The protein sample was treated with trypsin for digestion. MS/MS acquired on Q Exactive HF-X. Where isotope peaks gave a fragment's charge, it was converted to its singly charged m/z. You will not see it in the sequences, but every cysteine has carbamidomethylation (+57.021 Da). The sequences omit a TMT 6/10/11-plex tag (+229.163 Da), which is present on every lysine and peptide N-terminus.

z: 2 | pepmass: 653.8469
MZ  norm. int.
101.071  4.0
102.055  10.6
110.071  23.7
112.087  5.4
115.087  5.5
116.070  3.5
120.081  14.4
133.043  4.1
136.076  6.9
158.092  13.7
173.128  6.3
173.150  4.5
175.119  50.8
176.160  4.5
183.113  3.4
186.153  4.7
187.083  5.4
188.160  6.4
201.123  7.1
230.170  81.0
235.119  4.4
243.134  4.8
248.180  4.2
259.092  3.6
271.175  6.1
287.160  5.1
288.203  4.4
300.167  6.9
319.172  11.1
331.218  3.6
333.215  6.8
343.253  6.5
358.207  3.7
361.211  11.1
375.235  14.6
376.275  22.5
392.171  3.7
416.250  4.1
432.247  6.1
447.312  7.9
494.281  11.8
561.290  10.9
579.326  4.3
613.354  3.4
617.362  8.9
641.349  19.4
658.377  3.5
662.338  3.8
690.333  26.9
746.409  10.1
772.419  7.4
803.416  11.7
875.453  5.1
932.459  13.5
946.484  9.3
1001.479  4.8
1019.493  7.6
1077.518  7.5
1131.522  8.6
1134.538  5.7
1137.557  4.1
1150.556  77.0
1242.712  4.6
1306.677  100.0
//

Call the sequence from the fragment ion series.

For the precursor at m/z 653.8469 in charge state 2+, the neutral mass is 1305.679 Da.

y series, reading in from the C-terminus, initial value water plus a proton (19.018):
y1 175.119: +156.101 = R
y2 288.203: +113.084 = L/I
y3 375.235: +87.032 = S
y5 617.362: +242.127 = a gap that may be E + L/I (this step gives no order)
y6 746.409: +129.047 = E
y7 875.453: +129.044 = E
y8 946.484: +71.031 = A
Step from the final y ion to the whole peptide (MH+): 360.20 = M with the terminal +229.16

b series (read from the N-terminus; start 1.007, a proton):
b1 361.211: +360.204 = M with the terminal +229.16
b2 432.247: +71.036 = A
b3 561.290: +129.043 = E
b4 690.333: +129.043 = E
b5 803.416: +113.083 = L/I
b6 932.459: +129.043 = E
b7 1019.493: +87.034 = S
The whole peptide (MH+ - H2O) lies 269.18 above the last b ion, matching a gap that may be L/I + R (this step gives no order)

Calculated mass 1305.680 Da; matched peptide MAEELESLR. The ladders do not distinguish L from I.

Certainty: very high, 99%
Explained peaks: 175.119 y1; 288.203 y2; 375.235 y3; 617.362 y5; 746.409 y6; 875.453 y7; 946.484 y8; 361.211 b1; 432.247 b2; 561.290 b3; 690.333 b4; 803.416 b5; 932.459 b6; 1019.493 b7; 158.092 y1-NH3; 271.175 y2-NH3; 358.207 y3-NH3; 1001.479 b7-H2O; 333.215 a1; 662.338 a4; 102.055 imm E; 112.087 imm R-NH3; 230.170 whole tag